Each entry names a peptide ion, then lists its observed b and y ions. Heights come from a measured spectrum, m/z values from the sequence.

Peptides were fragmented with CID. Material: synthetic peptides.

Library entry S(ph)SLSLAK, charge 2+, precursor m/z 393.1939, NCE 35
147.113|250 [y1]
209.637|20 [y4^2+]
218.150|280 [y2]
255.038|400 [b2]
266.179|30 [y5^2+]
309.695|90 [y6^2+]
331.234|160 [y3]
368.122|40 [b3]
418.266|849 [y4]
455.154|50 [b4]
531.350|999 [y5]
568.238|90 [b5]
618.382|270 [y6]
639.275|80 [b6]

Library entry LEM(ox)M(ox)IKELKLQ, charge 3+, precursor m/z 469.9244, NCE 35
147.076|20 [y1]
243.134|20 [b2]
379.742|10 [y6^2+]
390.169|10 [b3]
510.759|20 [b8^2+]
574.806|30 [b9^2+]
583.320|999 [y9^2+]
630.382|130 [y5]
631.348|170 [b10^2+]
647.841|80 [y10^2+]

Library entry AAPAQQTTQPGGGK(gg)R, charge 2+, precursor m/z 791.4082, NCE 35
474.278|30 [y3]
531.300|60 [y4]
567.289|20 [b6]
588.321|50 [y5]
668.336|30 [b7]
685.374|689 [y6]
704.352|10 [b14^2+]
720.371|999 [y13^2+]
755.890|110 [y14^2+]
769.384|30 [b8]
813.433|40 [y7]
897.442|150 [b9]
914.480|80 [y8]
1015.528|70 [y9]
1051.517|40 [b11]
1143.587|20 [y10]
1407.698|20 [b14]
1439.735|10 [y13]

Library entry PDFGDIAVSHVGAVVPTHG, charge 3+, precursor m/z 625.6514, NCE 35
213.098|170 [y2]
314.146|30 [y3]
340.690|20 [y7^2+]
360.155|60 [b3]
369.201|10 [y8^2+]
411.199|330 [y4]
417.177|20 [b4]
418.735|20 [y9^2+]
487.264|100 [y10^2+]
510.267|190 [y5]
520.246|430 [b10^2+]
530.780|130 [y11^2+]
532.204|220 [b5]
569.780|260 [b11^2+]
580.315|170 [y12^2+]
598.291|180 [b12^2+]
609.336|130 [y6]
615.833|210 [y13^2+]
633.809|110 [b13^2+]
645.288|60 [b6]
672.375|330 [y14^2+]
680.373|90 [y7]
683.344|220 [b14^2+]
716.325|50 [b7]
729.889|130 [y15^2+]
732.878|200 [b15^2+]
737.394|589 [y8]
758.399|380 [y16^2+]
781.404|40 [b16^2+]
815.393|100 [b8]
831.934|999 [y17^2+]
836.462|190 [y9]
889.447|350 [y18^2+]
902.425|50 [b9]
973.521|30 [y10]
1039.484|60 [b10]
1060.553|50 [y11]
1138.553|10 [b11]
1159.622|10 [y12]
1365.680|10 [b14]

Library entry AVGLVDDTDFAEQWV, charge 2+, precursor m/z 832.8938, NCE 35
304.166|130 [y2]
341.218|109 [b4]
432.224|217 [y3]
440.287|217 [b5]
555.314|196 [b6]
561.267|152 [y4]
632.304|196 [y5]
670.341|239 [b7]
771.388|217 [b8]
779.372|282 [y6]
886.415|239 [b9]
894.399|261 [y7]
995.447|109 [y8]
1033.484|282 [b10]
1104.521|304 [b11]
1225.501|130 [y10]
1233.563|369 [b12]
1361.622|999 [b13]
1547.701|43 [b14]

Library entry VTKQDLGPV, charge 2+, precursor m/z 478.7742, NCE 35
201.123|344 [b2]
215.139|508 [y2]
229.142|16 [b4^2+]
272.160|442 [y3]
286.656|16 [b5^2+]
329.218|65 [b3]
343.198|33 [b6^2+]
371.708|16 [b7^2+]
385.245|147 [y4]
420.235|229 [b8^2+]
429.240|197 [y8^2+]
457.277|279 [b4]
500.271|49 [y5]
572.304|147 [b5]
628.330|115 [y6]
685.388|655 [b6]
742.409|475 [b7]
756.425|999 [y7]
839.462|33 [b8]
857.473|262 [y8]

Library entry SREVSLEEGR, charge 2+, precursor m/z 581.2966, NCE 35
175.119|40 [y1]
232.140|669 [y2]
244.140|80 [b2]
345.674|50 [y6^2+]
361.183|460 [y3]
373.183|90 [b3]
472.251|100 [b4]
490.226|120 [y4]
537.781|50 [y9^2+]
559.283|90 [b5]
603.310|110 [y5]
672.367|180 [b6]
690.342|400 [y6]
789.410|300 [y7]
801.410|729 [b7]
918.453|400 [y8]
930.453|999 [b8]
987.474|140 [b9]

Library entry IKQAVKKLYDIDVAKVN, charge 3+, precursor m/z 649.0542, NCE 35
242.186|48 [b2]
360.224|64 [y3]
370.245|48 [b3]
379.724|64 [y7^2+]
398.774|97 [b7^2+]
431.261|999 [y4]
441.282|16 [b4]
455.316|81 [b8^2+]
518.769|16 [y9^2+]
530.330|113 [y5]
536.847|81 [b9^2+]
540.350|48 [b5]
594.361|145 [b10^2+]
668.445|32 [b6]
703.406|64 [y12^2+]
708.417|161 [b12^2+]
752.940|48 [y13^2+]
758.441|258 [y7]
788.459|161 [y14^2+]
793.469|242 [b14^2+]
796.540|32 [b7]
852.488|242 [y15^2+]
857.517|242 [b15^2+]
873.468|64 [y8]
907.051|660 [b16^2+]
909.624|32 [b8]
916.536|16 [y16^2+]
1036.531|32 [y9]
1149.615|16 [y10]